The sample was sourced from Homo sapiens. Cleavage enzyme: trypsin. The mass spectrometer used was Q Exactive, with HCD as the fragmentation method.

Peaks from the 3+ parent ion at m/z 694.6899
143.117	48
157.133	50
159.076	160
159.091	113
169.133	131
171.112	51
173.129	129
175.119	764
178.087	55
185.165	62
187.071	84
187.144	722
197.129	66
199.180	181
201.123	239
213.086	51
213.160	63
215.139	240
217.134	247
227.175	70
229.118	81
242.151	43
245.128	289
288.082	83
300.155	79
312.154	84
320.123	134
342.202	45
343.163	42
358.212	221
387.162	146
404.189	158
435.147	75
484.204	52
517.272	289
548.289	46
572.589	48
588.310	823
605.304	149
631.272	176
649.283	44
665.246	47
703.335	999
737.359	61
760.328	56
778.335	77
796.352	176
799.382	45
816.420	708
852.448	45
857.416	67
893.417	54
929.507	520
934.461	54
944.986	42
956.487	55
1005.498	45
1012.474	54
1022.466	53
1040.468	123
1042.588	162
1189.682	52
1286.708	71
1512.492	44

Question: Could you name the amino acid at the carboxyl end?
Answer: Arginine, symbol R.

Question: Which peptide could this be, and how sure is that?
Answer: TLDDGFFPFIILDAINDR
Probability: 99%
Other possibilities: none close

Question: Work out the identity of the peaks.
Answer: 159.076 [int DA-CO], 175.119 [y_1], 187.071 [int DA], 187.144 [a_2], 197.129 [b_2-H2O], 199.180 [int II-CO], 201.123 [int LD-CO], 215.139 [b_2], 217.134 [int FP-CO], 227.175 [int II], 229.118 [int LD], 245.128 [int FP], 288.082 [int DDG], 300.155 [int LDA], 312.154 [b_3-H2O], 320.123 [int DGF], 342.202 [int ILD], 343.163 [y_6-H2O^2], 358.212 [int PFI], 387.162 [y_3-NH3], 404.189 [y_3], 484.204 [b_5-H2O], 517.272 [y_4], 588.310 [y_5], 631.272 [b_6-H2O], 649.283 [b_6], 703.335 [y_6], 778.335 [b_7-H2O], 796.352 [b_7], 816.420 [y_7], 929.507 [y_8], 934.461 [y_16^2], 1012.474 [a_9], 1022.466 [b_9-H2O], 1040.468 [b_9], 1042.588 [y_9], 1286.708 [y_11]

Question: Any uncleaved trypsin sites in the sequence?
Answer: The peptide contains none.